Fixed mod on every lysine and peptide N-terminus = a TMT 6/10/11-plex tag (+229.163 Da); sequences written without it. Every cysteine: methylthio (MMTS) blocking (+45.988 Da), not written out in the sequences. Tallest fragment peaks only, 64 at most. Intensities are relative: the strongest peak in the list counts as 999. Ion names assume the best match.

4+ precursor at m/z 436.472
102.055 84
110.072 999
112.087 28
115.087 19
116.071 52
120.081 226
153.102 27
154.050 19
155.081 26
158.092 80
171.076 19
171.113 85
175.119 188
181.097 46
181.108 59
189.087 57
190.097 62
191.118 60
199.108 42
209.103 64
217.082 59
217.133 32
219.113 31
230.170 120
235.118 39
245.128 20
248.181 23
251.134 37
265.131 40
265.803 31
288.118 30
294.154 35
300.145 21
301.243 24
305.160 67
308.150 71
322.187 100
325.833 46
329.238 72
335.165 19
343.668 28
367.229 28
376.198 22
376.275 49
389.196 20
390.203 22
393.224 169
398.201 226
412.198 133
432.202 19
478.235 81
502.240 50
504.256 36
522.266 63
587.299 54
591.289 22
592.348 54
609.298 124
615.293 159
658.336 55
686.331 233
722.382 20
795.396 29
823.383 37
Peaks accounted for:
175.12  y1 +R
322.19  y2 +F
393.22  y3 +A
522.27  y4 +E
609.30  y5 +S
722.38  y6 +L
329.24  b1 +V
478.24  b2 +C
615.29  b3 +H
308.15  b3^2
686.33  b4 +A
343.67  b4^2
823.38  b5 +H
412.20  b5^2
158.09  y1-NH3
305.16  y2-NH3
376.20  y3-NH3
504.26  y4-H2O
591.29  y5-H2O
502.24  b7-H2O^2
301.24  a1
587.30  a3
658.34  a4
795.40  a5
171.11  int(PT-CO)
181.10  int(PT-H2O)
181.11  int(HA-CO)
189.09  int(SE-CO)
191.12  int(AF-CO)
199.11  int(PT)
209.10  int(HA)
217.08  int(SE)
219.11  int(AF)
235.12  int(HP)
288.12  int(SEA)
102.06  immonium E
110.07  immonium H
112.09  immonium R-NH3
120.08  immonium F
230.17  intact tag
Leading candidate: VCHAHPTLSEAFR 99%
PTMs: only the fixed ones
Elemental formula: C73[13C]4H120N21[15N]O20S2
Bond coverage: 11 of 12
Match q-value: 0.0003
Order taken from the database: P6-T7

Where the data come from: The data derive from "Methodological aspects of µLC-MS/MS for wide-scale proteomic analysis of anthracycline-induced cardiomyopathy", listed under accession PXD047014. Sample organism: Oryctolagus cuniculus. Experimental condition: strain: New Zealand White; material: left ventricular myocardium; tmt channels: daunorubicin-treated and saline control, 3 animals each. Proteins were digested with trypsin. Acquisition details: instrument Q Exactive, fragmentation HCD.